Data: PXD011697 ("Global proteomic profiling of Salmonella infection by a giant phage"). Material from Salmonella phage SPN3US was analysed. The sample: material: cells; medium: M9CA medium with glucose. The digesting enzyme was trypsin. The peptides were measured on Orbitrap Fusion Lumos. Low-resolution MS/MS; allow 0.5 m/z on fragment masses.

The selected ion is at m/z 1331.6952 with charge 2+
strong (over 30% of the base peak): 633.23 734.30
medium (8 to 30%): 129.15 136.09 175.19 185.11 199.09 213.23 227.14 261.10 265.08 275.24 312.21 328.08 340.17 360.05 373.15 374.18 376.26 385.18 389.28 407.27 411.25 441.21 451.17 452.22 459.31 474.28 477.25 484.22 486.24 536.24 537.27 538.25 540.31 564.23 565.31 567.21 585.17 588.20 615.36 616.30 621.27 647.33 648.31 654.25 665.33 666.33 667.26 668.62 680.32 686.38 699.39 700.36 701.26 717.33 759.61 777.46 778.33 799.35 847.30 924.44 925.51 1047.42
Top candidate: VLYTPEIAENPQM(ox)LSLLTPFQNK, probability 0.99
Mass error: +1.3 ppm; Precursor neutral mass: 2661.376 Da
Identified fragments: 129.15 -> y(1)-H2O, 136.09 -> immonium Y, 185.11 -> a(2), 213.23 -> b(2), 261.10 -> y(2), 376.26 -> b(3), 389.28 -> y(3), 459.31 -> b(4)-H2O, 477.25 -> b(4), 536.24 -> y(4), 615.36 -> y(5)-H2O, 633.23 -> y(5), 717.33 -> y(6)-NH3, 734.30 -> y(6), 847.30 -> y(7), 1047.42 -> y(9)